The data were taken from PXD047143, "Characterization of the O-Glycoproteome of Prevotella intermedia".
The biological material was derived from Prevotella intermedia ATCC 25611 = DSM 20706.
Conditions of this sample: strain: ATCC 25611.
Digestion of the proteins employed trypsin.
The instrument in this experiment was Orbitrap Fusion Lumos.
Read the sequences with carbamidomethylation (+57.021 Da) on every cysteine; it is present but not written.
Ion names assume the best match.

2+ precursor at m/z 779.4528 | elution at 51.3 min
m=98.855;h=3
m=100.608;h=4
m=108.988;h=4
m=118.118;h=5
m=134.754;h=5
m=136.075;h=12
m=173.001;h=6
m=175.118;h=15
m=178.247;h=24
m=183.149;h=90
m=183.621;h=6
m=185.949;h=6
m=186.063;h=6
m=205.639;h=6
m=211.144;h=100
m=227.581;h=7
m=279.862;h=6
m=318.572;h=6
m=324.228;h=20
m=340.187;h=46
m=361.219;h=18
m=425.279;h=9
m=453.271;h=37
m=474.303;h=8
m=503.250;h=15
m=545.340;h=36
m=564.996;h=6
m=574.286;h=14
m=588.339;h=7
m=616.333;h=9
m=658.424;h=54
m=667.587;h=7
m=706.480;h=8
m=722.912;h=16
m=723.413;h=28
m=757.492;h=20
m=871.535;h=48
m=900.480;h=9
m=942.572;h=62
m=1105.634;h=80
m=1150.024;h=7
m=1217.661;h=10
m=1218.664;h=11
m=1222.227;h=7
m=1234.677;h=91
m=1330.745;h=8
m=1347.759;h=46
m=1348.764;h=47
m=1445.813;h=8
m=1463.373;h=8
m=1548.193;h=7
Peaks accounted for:
| m/z | ion |
|---|---|
| 136.075 | imm Y |
| 175.118 | y1 |
| 183.149 | a2 |
| 211.144 | b2 |
| 324.228 | b3 |
| 340.187 | int PIE |
| 361.219 | y3 |
| 425.279 | a4 |
| 453.271 | b4 |
| 474.303 | y4 |
| 503.250 | int PIEY |
| 545.340 | y5 |
| 574.286 | int PIEYA |
| 588.339 | a5 |
| 616.333 | b5 |
| 658.424 | y6 |
| 722.912 | y13++ |
| 757.492 | y7 |
| 871.535 | y8 |
| 900.480 | b8 |
| 942.572 | y9 |
| 1105.634 | y10 |
| 1217.661 | y11-NH3 |
| 1218.664 | y11-NH3 13C |
| 1234.677 | y11 |
| 1330.745 | y12-NH3 |
| 1347.759 | y12 |
| 1348.764 | y12 13C |
First choice: LPIEYANVIALSVR (99%)
PTMs: none; Mass error: -1.0 ppm; Cleavages seen: 12 of 13; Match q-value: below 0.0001; Taxon: Prevotella intermedia; Precursor neutral mass: 1556.891 Da; Order taken from the database: S12-V13